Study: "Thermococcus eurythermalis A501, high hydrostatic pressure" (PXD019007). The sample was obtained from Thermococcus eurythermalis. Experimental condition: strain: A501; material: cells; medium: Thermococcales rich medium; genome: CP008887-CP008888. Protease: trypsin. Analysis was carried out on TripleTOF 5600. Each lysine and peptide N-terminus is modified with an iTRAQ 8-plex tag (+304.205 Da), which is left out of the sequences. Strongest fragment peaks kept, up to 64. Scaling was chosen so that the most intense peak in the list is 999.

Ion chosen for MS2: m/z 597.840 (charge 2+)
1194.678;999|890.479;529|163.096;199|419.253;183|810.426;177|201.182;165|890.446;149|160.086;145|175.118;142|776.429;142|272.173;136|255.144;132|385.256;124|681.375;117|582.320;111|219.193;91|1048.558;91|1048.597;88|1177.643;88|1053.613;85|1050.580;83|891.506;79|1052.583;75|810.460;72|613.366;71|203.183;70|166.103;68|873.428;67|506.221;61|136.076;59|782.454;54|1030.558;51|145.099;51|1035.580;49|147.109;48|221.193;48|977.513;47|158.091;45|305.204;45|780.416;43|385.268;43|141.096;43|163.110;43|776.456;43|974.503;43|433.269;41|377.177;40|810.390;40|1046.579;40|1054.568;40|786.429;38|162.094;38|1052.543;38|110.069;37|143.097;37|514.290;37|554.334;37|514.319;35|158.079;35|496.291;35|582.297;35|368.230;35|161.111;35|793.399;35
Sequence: NYVEIPR
Estimated probability: 0.99
Also possible: none in contention
PTMs: only the fixed ones
Elemental formula: C47[13C]7H87N14[15N]O15
Matched intensity: 44%
Protein match: DNA polymerase (TEU_04960, A0A097QTD6)
Position in protein: 825-831
Peak labels: 175.118 = y1; 272.173 = y2; 385.256 = y3; 514.290 = y4; 613.366 = y5; 776.429 = y6; 419.253 = b1; 582.320 = b2; 681.375 = b3; 810.426 = b4; 158.091 = y1-17; 255.144 = y2-17; 368.230 = y3-17; 496.291 = y4-18; 793.399 = b4-17; 554.334 = a2; 1194.678 = precursor; 136.076 = Y immonium